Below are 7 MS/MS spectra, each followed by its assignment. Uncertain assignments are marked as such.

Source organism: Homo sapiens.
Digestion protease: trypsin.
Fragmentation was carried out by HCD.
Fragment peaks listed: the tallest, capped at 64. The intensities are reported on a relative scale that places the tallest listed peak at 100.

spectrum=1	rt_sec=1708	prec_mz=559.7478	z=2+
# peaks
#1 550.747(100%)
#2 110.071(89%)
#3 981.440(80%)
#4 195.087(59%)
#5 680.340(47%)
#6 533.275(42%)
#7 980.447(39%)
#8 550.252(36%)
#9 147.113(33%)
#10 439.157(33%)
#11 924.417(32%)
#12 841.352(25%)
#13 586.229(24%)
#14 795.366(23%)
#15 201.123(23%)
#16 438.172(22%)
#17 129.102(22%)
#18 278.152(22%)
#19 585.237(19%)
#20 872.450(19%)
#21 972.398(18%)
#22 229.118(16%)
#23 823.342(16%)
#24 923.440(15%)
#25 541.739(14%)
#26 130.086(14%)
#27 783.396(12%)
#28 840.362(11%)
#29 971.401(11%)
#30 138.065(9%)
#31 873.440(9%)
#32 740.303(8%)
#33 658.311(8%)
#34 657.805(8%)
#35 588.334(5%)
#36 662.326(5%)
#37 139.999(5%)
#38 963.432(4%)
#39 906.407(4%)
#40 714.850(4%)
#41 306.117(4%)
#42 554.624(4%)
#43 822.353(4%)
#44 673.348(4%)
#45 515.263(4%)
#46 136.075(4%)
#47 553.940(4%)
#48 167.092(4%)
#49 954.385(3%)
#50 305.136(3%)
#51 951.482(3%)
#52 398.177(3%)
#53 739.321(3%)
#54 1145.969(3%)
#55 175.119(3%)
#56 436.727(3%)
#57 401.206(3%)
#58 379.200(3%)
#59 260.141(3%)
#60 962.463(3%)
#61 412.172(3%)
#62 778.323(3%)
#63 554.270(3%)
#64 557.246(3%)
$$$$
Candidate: HGQ[+0.9840]DFPGTMK, probability 95%
Error: -4.6 ppm | Taxon: Homo sapiens | Measured neutral mass: 1117.481 Da
Ions assigned: 110.07: immonium H, 129.10: y1-H2O, 130.09: y1-NH3, 147.11: y1, 167.09: a2, 195.09: b2, 260.14: y2-H2O, 278.15: y2, 306.12: b3-H2O, 379.20: y3, 412.17: b8-H2O^2+, 439.16: b4, 515.26: y5-H2O, 533.28: y5, 550.75: prec-H2O^2+, 586.23: b5, 662.33: y6-H2O, 680.34: y6, 740.30: b7, 795.37: y7, 823.34: b8-H2O, 841.35: b8, 906.41: y8-H2O, 924.42: y8, 954.39: b9-H2O, 963.43: y9-H2O, 972.40: b9, 981.44: y9

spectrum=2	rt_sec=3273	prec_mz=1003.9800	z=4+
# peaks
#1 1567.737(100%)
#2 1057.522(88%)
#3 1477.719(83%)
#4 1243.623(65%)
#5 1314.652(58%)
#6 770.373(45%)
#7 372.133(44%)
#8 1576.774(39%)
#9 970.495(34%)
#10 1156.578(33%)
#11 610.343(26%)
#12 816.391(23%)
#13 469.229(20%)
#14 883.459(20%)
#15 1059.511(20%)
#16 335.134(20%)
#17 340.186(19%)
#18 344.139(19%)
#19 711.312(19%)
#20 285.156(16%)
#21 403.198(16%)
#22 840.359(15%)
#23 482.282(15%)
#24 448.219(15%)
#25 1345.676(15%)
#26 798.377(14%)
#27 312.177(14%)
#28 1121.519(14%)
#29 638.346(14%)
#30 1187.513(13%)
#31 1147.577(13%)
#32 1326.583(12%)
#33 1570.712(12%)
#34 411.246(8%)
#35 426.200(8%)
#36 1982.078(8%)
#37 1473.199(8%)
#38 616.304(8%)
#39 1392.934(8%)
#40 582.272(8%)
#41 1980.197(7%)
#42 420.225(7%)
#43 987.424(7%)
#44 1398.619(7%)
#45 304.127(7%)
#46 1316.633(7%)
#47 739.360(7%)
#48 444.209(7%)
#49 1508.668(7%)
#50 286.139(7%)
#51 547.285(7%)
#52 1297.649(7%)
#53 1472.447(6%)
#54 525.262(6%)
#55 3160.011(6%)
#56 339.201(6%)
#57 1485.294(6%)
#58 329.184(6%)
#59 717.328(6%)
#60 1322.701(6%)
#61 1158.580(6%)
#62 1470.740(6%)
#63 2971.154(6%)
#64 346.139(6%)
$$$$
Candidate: EKADVLC[+57.0215]PGGC[+57.0215]PLEEFSVYGNIVYASVSSIC[+57.0215]GAAVHR at M+1, probability 70% / EKADVLC[+57.0215]PGGC[+57.0215]PLEEFSVYGN[+0.9840]IVYASVSSIC[+57.0215]GAAVHR, probability 20%
Taxon: Homo sapiens | Measured neutral mass: 4011.891 Da (M+1 peak)
Ions assigned, taking the likeliest candidate: 285.16: internal GNI, 286.14: internal ADV, 312.18: y2, 329.18: b3, 335.13: internal YGN, 340.19: internal PLE, 372.13: internal C[+57.0215]PGG, 411.25: y3, 426.20: b4-H2O, 444.21: b4, 448.22: b8-H2O^2+, 469.23: internal PLEE, 482.28: y4, 525.26: b5-H2O, 582.27: internal PGGC[+57.0215]PL, 610.34: y6, 638.35: b6-H2O, 739.36: y14^2+, 770.37: y7, 798.38: b7-H2O, 816.39: b7, 883.46: y8, 970.50: y9, 1057.52: y10, 1156.58: y11, 1187.51: b11, 1243.62: y12, 1297.65: y13-NH3, 1314.65: y13, 1477.72: y14, 1508.67: b14-H2O, 1576.77: y15

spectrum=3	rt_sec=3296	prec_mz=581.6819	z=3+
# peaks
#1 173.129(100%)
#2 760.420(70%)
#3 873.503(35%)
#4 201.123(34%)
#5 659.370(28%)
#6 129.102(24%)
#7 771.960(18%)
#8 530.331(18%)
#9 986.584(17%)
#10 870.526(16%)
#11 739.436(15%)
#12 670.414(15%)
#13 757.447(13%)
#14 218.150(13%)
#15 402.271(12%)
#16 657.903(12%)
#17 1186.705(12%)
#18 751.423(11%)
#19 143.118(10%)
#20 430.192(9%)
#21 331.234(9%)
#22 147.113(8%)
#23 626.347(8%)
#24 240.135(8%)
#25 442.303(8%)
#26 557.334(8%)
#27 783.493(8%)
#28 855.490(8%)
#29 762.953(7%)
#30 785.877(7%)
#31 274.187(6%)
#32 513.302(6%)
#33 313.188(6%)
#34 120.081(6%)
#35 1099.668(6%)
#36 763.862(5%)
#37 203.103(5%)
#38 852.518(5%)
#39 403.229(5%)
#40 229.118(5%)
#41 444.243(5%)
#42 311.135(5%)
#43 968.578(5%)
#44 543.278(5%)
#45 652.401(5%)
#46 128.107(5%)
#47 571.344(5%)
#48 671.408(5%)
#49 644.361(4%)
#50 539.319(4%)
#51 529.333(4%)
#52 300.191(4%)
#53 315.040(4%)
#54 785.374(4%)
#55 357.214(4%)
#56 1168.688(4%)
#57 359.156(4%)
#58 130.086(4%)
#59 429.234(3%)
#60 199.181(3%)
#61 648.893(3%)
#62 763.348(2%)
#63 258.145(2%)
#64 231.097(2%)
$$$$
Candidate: SIVEKSILLTEQALAK, probability 99%
Error: +2.8 ppm | Taxon: Homo sapiens | Measured neutral mass: 1742.024 Da
Ions assigned: 129.10: y1-H2O, 130.09: y1-NH3, 147.11: y1, 173.13: a2, 201.12: b2, 203.10: internal TE-CO, 218.15: y2, 229.12: internal VE, 231.10: internal TE, 240.14: internal EK-H2O, 258.15: internal EK, 300.19: b3, 313.19: internal QAL, 331.23: y3, 357.21: internal VEK, 359.16: internal TEQ, 402.27: y4, 429.23: b4, 430.19: internal TEQA, 442.30: internal KSIL, 444.24: internal VEKS, 513.30: y5-NH3, 529.33: a5, 530.33: y5, 539.32: b5-H2O, 557.33: b5, 626.35: b6-H2O, 644.36: b6, 648.89: y12-H2O^2+, 657.90: y12^2+, 659.37: y6, 739.44: b7-H2O, 757.45: b7, 760.42: y7, 762.95: y14-H2O^2+, 771.96: y14^2+, 852.52: b8-H2O, 855.49: y8-H2O, 870.53: b8, 873.50: y8, 968.58: y9-H2O, 986.58: y9, 1099.67: y10, 1168.69: y11-H2O, 1186.71: y11

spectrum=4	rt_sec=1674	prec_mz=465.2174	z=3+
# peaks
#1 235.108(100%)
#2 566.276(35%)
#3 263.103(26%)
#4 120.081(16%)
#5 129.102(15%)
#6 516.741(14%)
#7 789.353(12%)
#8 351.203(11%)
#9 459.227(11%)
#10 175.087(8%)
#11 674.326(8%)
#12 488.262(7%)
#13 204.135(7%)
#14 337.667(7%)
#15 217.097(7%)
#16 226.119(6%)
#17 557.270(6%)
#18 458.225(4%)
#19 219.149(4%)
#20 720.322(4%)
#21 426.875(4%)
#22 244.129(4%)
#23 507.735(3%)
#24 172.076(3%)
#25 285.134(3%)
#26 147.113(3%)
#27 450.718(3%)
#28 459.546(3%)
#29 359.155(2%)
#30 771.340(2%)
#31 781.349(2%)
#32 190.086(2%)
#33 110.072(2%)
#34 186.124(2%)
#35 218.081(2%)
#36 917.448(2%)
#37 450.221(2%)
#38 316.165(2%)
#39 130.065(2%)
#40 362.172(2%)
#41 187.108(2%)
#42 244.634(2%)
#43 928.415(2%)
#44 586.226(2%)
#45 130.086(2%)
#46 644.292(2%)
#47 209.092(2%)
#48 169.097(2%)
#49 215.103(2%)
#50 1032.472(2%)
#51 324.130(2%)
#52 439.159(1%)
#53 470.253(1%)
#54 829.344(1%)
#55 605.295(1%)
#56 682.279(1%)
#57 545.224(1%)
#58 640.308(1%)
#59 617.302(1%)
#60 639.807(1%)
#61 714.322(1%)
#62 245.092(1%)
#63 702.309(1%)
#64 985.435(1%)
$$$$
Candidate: DFVDKDGEHFGK, probability 99%
Error: -0.4 ppm | Taxon: Homo sapiens | Measured neutral mass: 1392.630 Da
Ions assigned: 110.07: immonium H, 120.08: immonium F, 129.10: y1-H2O, 130.09: y1-NH3, 147.11: y1, 186.12: y2-H2O, 187.11: y2-NH3, 204.14: y2, 215.10: internal VD, 235.11: a2, 244.13: internal DK, 244.63: y4^2+, 245.09: b2-H2O, 263.10: b2, 285.13: internal HF, 324.13: internal GEH, 337.67: y6^2+, 351.20: y3, 359.16: internal DKD, 362.17: b3, 426.88: y11^3+, 439.16: internal DGEH, 450.22: y8-H2O^2+, 450.72: y8-NH3^2+, 458.23: internal VDKD, 459.23: y8^2+, 459.55: prec-NH3^3+, 470.25: y4-H2O, 488.26: y4, 507.74: y9-H2O^2+, 516.74: y9^2+, 557.27: y10-H2O^2+, 566.28: y10^2+, 605.30: b5, 617.30: y5, 639.81: y11^2+, 640.31: y11^2+ isotope, 674.33: y6, 702.31: b6-H2O, 720.32: b6, 771.34: y7-H2O, 789.35: y7, 917.45: y8, 1032.47: y9

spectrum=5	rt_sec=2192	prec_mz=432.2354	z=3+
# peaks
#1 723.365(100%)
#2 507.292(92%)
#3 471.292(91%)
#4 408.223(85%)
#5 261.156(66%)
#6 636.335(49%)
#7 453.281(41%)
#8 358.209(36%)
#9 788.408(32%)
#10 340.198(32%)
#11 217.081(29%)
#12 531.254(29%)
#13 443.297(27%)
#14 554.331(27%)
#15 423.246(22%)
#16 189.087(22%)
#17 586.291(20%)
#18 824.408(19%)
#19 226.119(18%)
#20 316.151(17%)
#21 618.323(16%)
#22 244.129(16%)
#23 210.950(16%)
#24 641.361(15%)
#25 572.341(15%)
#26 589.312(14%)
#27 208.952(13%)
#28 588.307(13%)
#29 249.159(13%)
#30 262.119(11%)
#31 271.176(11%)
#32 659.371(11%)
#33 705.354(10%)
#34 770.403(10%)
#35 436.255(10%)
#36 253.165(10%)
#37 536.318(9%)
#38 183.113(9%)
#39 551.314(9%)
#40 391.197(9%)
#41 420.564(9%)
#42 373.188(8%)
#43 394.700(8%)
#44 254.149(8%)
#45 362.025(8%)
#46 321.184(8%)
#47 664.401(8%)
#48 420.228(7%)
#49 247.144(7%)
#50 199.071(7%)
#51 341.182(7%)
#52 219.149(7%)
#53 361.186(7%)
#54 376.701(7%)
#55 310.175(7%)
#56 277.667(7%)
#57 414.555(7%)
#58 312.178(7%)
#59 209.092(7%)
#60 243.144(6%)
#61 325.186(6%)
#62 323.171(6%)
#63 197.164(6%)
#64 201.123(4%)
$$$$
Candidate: KAASITSEVFNK, probability 90%
Error: -6.6 ppm | Taxon: Homo sapiens | Measured neutral mass: 1293.684 Da
Ions assigned: 183.11: b2-NH3, 189.09: internal TS, 199.07: internal SE-H2O, 201.12: internal SI, 217.08: internal SE, 219.15: internal VF-CO, 243.14: y2-H2O, 244.13: y2-NH3, 247.14: internal VF, 253.17: b3-H2O, 254.15: y4^2+, 261.16: y2, 262.12: internal FN, 271.18: b3, 277.67: b6-H2O^2+, 316.15: internal SEV, 321.18: b7-H2O^2+, 340.20: b4-H2O, 341.18: b4-NH3, 358.21: b4, 361.19: internal VFN, 391.20: y3-NH3, 408.22: y3, 443.30: a5, 453.28: b5-H2O, 471.29: b5, 507.29: y4, 554.33: b6-H2O, 572.34: b6, 618.32: y5-H2O, 636.34: y5, 641.36: b7-H2O, 659.37: b7, 705.35: y6-H2O, 723.37: y6, 770.40: b8-H2O, 788.41: b8, 824.41: y7

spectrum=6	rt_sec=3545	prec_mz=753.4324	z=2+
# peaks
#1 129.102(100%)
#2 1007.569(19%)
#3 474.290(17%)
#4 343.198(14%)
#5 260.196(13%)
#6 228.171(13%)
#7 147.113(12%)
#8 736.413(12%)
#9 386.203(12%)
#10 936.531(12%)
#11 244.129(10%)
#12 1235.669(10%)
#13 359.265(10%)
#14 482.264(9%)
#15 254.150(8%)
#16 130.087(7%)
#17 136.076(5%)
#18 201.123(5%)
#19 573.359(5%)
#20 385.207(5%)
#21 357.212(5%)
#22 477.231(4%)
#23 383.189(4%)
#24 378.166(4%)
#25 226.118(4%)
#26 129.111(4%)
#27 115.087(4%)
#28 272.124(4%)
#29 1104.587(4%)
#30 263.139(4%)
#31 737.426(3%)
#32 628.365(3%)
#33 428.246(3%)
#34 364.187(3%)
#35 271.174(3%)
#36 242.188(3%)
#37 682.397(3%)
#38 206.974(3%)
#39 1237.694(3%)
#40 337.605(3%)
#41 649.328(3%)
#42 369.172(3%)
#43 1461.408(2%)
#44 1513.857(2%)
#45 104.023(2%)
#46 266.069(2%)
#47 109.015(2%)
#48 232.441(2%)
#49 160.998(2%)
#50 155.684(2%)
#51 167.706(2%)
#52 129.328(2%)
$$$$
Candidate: [+43.0058]-VKDLATVYVDVLK, probability 99%
Error: +0.1 ppm | Taxon: Homo sapiens | Measured neutral mass: 1504.850 Da
Ions assigned: 115.09: a1, 129.10: y1-H2O, 130.09: y1-NH3, 136.08: immonium Y, 147.11: y1, 201.12: internal TV, 244.13: internal KD, 254.15: b2-NH3, 260.20: y2, 263.14: internal VY, 271.17: b2, 357.21: internal KDL, 359.27: y3, 364.19: internal TVY, 369.17: b3-NH3, 378.17: internal YVD, 386.20: b3, 428.25: internal KDLA, 474.29: y4, 477.23: internal VYVD, 482.26: b4-NH3, 573.36: y5, 682.40: y12^2+, 736.41: y6, 936.53: y8, 1007.57: y9, 1235.67: y11

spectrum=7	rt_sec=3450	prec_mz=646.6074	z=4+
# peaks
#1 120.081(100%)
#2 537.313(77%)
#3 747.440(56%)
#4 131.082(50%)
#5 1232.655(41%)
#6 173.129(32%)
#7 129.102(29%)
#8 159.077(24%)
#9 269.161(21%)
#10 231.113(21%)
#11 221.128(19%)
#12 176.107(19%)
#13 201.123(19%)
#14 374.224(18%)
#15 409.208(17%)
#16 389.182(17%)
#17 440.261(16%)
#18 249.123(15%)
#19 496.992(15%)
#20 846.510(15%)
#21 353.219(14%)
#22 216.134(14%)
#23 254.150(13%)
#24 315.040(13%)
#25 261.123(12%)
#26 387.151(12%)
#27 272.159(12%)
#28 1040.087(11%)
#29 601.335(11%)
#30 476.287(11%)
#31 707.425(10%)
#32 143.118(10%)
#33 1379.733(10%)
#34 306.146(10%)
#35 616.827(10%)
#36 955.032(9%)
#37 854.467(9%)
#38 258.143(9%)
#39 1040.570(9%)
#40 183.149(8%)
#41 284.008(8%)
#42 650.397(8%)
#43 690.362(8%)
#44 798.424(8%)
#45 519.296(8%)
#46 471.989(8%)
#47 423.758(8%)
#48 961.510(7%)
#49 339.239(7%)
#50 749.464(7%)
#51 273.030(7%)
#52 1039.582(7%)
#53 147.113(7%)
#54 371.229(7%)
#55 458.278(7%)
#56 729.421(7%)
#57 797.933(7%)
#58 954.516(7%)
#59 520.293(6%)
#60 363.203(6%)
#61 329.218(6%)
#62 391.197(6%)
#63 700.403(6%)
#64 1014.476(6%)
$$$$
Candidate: SAFTVGLTVLSKFPSSDVPIKFDK, probability 99%
Error: +0.3 ppm | Taxon: Homo sapiens | Measured neutral mass: 2582.400 Da
Ions assigned: 120.08: immonium F, 129.10: y1-H2O, 131.08: a2, 147.11: y1, 159.08: b2, 173.13: internal TV-CO, 201.12: internal TV, 216.13: internal SK, 221.13: internal FT-CO, 231.11: internal FT-H2O, 249.12: internal FT, 254.15: internal GLT-H2O, 258.14: internal TVG, 272.16: internal GLT, 306.15: b3, 329.22: internal LSK, 339.24: internal PIK, 363.20: internal SKF, 371.23: internal TVGL, 374.22: y6^2+, 387.15: internal PSSD, 389.18: b4-H2O, 391.20: y3-H2O, 409.21: y3, 423.76: y7^2+, 476.29: internal LSKF, 519.30: y4-H2O, 601.34: internal PIKFD, 616.83: y11^2+, 690.36: y12^2+, 729.42: y6-H2O, 747.44: y6, 797.93: y14^2+, 846.51: y7, 854.47: y15^2+, 1039.58: y19^2+, 1040.09: y19^2+ isotope, 1232.66: y11, 1379.73: y12